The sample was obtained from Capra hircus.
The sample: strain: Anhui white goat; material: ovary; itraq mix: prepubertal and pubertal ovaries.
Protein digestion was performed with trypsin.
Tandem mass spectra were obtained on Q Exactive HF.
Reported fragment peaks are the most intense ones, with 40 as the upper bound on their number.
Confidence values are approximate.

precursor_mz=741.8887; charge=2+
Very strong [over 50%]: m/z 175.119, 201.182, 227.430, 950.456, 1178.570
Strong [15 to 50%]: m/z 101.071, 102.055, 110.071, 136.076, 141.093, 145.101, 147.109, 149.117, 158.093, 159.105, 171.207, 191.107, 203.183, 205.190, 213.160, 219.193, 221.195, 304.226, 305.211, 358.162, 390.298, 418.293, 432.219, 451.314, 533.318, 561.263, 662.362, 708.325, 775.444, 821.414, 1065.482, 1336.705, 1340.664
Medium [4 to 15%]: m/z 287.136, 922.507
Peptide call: [+304.2054]-LDELFEQER (99%)
PTMs: an iTRAQ 8-plex tag on the N-terminus | Elemental formula: C58[13C]7H103N16[15N]O22 | Matched intensity: 50% | Bonds covered: 7 of 8 | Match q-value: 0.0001 | Precursor neutral mass: 1481.763 Da
Peaks accounted for: 175.119: y(1), 432.219: y(3), 561.263: y(4), 708.325: y(5), 821.414: y(6), 950.456: y(7), 1065.482: y(8), 418.293: b(1), 533.318: b(2), 662.362: b(3), 775.444: b(4), 922.507: b(5), 158.093: y(1)-NH3, 287.136: y(2)-NH3, 390.298: a(1), 358.162: internal-DEL, 101.071: imm. Q, 102.055: imm. E, 305.211: whole tag